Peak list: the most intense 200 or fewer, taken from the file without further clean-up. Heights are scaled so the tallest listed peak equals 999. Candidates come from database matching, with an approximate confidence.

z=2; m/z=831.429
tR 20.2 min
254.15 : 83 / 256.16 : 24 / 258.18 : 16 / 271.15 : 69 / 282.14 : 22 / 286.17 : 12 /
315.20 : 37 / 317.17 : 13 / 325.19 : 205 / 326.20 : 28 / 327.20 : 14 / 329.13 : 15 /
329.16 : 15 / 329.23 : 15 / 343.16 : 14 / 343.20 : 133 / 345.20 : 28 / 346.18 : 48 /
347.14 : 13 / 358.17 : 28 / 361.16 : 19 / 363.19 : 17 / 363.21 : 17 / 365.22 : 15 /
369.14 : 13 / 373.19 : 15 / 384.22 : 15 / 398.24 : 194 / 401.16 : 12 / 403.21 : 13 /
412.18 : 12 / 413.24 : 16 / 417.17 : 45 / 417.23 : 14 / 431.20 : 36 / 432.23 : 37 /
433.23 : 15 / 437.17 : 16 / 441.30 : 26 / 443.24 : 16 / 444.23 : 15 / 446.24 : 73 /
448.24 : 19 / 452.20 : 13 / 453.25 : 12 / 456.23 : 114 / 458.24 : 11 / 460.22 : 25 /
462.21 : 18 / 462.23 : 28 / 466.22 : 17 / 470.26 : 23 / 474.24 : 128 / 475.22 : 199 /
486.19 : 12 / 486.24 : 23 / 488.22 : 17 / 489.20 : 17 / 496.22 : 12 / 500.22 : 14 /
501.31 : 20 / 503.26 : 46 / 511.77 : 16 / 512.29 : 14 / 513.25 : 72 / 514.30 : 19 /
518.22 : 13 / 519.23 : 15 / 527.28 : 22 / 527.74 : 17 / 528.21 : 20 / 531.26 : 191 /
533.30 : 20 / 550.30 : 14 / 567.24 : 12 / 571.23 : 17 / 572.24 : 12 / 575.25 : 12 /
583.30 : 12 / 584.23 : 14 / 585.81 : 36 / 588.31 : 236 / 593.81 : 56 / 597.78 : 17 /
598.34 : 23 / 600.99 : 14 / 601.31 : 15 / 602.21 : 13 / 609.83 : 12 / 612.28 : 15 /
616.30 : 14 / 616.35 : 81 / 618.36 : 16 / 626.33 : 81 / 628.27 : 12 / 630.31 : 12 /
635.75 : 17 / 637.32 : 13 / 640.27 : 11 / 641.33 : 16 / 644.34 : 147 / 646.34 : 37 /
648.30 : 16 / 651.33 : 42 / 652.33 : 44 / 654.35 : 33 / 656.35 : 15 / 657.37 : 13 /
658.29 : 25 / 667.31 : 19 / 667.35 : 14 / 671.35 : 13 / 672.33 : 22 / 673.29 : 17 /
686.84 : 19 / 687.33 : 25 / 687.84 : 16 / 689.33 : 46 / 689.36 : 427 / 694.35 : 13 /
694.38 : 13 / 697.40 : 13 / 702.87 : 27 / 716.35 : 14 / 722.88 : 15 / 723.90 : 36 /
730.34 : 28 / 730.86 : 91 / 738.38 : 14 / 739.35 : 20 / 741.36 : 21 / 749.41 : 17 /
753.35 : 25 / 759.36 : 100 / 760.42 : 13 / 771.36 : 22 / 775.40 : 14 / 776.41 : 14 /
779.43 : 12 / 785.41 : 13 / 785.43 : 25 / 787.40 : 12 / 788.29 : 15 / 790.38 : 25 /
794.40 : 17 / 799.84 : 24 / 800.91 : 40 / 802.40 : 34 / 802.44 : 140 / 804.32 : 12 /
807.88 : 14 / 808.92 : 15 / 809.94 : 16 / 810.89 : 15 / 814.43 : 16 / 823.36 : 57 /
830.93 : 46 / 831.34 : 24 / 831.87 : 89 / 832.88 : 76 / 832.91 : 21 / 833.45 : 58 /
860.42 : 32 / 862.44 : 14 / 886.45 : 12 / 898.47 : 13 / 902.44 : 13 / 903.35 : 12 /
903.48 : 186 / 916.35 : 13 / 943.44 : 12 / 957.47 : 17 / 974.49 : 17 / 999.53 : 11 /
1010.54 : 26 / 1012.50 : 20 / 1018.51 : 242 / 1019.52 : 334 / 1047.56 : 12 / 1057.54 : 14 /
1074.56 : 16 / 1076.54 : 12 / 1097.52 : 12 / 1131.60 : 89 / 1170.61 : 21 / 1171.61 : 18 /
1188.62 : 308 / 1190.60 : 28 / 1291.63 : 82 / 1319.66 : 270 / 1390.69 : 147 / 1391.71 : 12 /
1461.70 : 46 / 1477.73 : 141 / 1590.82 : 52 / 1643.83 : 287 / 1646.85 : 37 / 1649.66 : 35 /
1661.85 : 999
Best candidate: ALSAMGIDTLTLENGR, 99%
Modifications: none
Theoretical neutral mass: 1660.8454 Da
Cleavages seen: 13 of 15
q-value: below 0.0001
Protein: Cycloartenol synthase-like protein (Amuc_0525, B2UNZ3)
Protein's organism: Akkermansia muciniphila
Precursor neutral mass: 1660.843 Da
Residues the ladder does not order: N14-R16
Peaks accounted for: 254.15 is b3-H2O, 325.19 is b4-H2O, 329.16 is y3-NH3, 343.20 is b4, 346.18 is y3, 347.14 is SAMG internal, 373.19 is AMGI internal, 443.24 is y8-H2O^2, 456.23 is b5-H2O, 474.24 is b5, 475.22 is y4, 503.26 is a6, 513.25 is b6-H2O, 531.26 is b6, 585.81 is y11-H2O^2, 588.31 is y5, 616.35 is a7, 626.33 is b7-H2O, 644.34 is b7, 651.33 is y12-H2O^2, 671.35 is y6-H2O, 672.33 is y6-NH3, 686.84 is y13-H2O^2, 687.33 is y13-NH3^2, 689.36 is y6, 730.86 is y14-NH3^2, 741.36 is b8-H2O, 759.36 is b8, 785.41 is y7-NH3, 787.40 is y15-NH3^2, 802.44 is y7, 860.42 is b9, 886.45 is y8-NH3, 903.48 is y8, 1018.51 is y9, 1074.56 is b11, 1131.60 is y10, 1170.61 is y11-H2O, 1188.62 is y11, 1319.66 is y12, 1390.69 is y13, 1477.73 is y14, 1590.82 is y15, 1661.85 is prec

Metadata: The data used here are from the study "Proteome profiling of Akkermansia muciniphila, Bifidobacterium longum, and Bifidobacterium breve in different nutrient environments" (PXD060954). Sample: Akkermansia muciniphila ATCC BAA-835. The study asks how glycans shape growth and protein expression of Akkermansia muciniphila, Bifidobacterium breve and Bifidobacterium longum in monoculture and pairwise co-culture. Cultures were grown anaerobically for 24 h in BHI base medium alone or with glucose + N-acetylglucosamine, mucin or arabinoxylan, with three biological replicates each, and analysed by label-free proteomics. Conditions of this sample: strain: ATCC BAA-835; treatment: monoculture; medium: BHI base medium; material: cell pellet; time: 24 h. Digestion enzyme: trypsin. Instrument: timsTOF Pro.